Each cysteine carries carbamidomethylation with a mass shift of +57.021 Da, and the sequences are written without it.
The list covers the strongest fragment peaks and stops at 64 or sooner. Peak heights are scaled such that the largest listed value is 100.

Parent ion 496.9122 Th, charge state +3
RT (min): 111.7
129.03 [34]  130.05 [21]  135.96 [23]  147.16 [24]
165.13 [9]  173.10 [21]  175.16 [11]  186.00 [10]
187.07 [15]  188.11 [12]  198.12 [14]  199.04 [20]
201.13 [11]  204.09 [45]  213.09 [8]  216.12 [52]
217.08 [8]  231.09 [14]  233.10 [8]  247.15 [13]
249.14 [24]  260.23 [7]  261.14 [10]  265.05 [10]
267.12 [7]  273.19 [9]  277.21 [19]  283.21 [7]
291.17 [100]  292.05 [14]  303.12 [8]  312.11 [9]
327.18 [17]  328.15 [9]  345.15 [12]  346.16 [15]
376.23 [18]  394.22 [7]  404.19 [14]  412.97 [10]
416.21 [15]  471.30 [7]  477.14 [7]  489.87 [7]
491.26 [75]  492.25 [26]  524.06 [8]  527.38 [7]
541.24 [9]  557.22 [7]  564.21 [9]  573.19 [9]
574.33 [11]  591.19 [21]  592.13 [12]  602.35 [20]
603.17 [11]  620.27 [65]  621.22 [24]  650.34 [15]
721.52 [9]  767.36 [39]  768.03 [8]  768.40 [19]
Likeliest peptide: NTEYTLFESISGK, probability 0.99
Formula: C66H101N15O24
Error: +0.3 ppm
Bond coverage: 9 of 12
From protein: Leukemia inhibitory factor receptor (Lifr, P42703)
Species: Mus musculus
Neutral mass: 1487.715 Da
Residues whose order the peaks leave open: N1-T2, Y4-L6
Fragment annotation:
129.03 [34](y(1)-H2O)  130.05 [21](unknown)  135.96 [23](immonium Y)  147.16 [24](y(1))
165.13 [9](unknown)  173.10 [21](unknown)  175.16 [11](unknown)  186.00 [10](unknown)
187.07 [15](y(2)-NH3)  188.11 [12](unknown)  198.12 [14](unknown)  199.04 [20](b(2)-NH3)
201.13 [11](unknown)  204.09 [45](y(2))  213.09 [8](unknown)  216.12 [52](b(2))
217.08 [8](unknown)  231.09 [14](unknown)  233.10 [8](unknown)  247.15 [13](unknown)
249.14 [24](unknown)  260.23 [7](unknown)  261.14 [10](unknown)  265.05 [10](unknown)
267.12 [7](unknown)  273.19 [9](unknown)  277.21 [19](unknown)  283.21 [7](unknown)
291.17 [100](y(3))  292.05 [14](unknown)  303.12 [8](unknown)  312.11 [9](unknown)
327.18 [17](unknown)  328.15 [9](unknown)  345.15 [12](b(3))  346.16 [15](unknown)
376.23 [18](unknown)  394.22 [7](unknown)  404.19 [14](y(4))  412.97 [10](unknown)
416.21 [15](unknown)  471.30 [7](unknown)  477.14 [7](unknown)  489.87 [7](unknown)
491.26 [75](y(5))  492.25 [26](y(5) 13C)  524.06 [8](unknown)  527.38 [7](unknown)
541.24 [9](unknown)  557.22 [7](unknown)  564.21 [9](unknown)  573.19 [9](unknown)
574.33 [11](unknown)  591.19 [21](b(5)-H2O)  592.13 [12](unknown)  602.35 [20](unknown)
603.17 [11](unknown)  620.27 [65](y(6))  621.22 [24](y(6) 13C)  650.34 [15](unknown)
721.52 [9](unknown)  767.36 [39](y(7))  768.03 [8](unknown)  768.40 [19](unknown)

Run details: The sample material stems from Mus musculus. Protein digestion was performed with trypsin. Fragment tolerance: 0.5 m/z.